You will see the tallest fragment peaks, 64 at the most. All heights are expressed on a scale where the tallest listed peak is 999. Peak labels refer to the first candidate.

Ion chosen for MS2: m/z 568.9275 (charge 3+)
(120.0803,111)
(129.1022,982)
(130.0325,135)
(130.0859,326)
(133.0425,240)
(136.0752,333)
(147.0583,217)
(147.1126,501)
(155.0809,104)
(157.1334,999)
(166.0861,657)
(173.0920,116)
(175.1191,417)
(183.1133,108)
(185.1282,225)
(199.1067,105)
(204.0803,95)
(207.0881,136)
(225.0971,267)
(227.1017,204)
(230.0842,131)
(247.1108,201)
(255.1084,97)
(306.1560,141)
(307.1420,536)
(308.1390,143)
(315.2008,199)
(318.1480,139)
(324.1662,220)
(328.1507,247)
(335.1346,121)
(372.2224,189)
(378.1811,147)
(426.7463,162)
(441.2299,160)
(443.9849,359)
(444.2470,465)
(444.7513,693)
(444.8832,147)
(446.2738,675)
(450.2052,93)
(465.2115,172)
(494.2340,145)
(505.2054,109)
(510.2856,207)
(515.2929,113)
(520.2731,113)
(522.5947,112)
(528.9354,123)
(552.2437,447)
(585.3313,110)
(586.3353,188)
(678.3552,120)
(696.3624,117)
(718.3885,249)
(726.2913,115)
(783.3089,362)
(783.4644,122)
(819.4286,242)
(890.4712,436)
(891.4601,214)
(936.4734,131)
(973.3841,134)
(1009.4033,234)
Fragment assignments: [(129.1022, "y1-H2O+"), (130.0859, "y1-NH3+"), (133.0425, "immonium C(cam)"), (147.1126, "y1+"), (157.1334, "a2+"), (185.1282, "b2+"), (306.1560, "int(SVH-H2O)"), (307.1420, "y2+"), (324.1662, "int(SVH)"), (328.1507, "int(TPE)"), (378.1811, "y3+"), (465.2115, "y4+"), (505.2054, "y9++"), (552.2437, "y5+"), (678.3552, "b7-H2O+"), (696.3624, "b7+"), (726.2913, "y6+"), (783.3089, "y7+"), (1009.4033, "y9+")]
Peptide call: AISVHSTPEGC[Propionamide]SSAC[Carbamidomethyl]K
P(correct): 90%
Modified residues: propionamide on C11 and carbamidomethylation on C15
Molecular formula: C68H113N21O26S2
Monoisotopic mass: 1703.7607 Da
Precursor error: -0.0 ppm
Backbone bonds with an ion: 9 of 15
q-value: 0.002
Protein: Insulin-like growth factor 2 mRNA-binding protein 1 (IGF2BP1, Q9NZI8)
Position in protein: 243-258
Protein's organism: Homo sapiens
Observed mass: 1703.761 Da

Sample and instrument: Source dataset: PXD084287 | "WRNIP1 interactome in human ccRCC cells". Biological source: Homo sapiens. Recorded for this sample: strain: 786-O; material: cell lysate immunoprecipitate; health: clear cell renal cell carcinoma; treatment: MG132; time: 6 h; extract: anti-WRNIP1 immunoprecipitation. The protein sample was treated with trypsin for digestion. For these measurements the instrument was Q Exactive HF and fragmentation was done by HCD.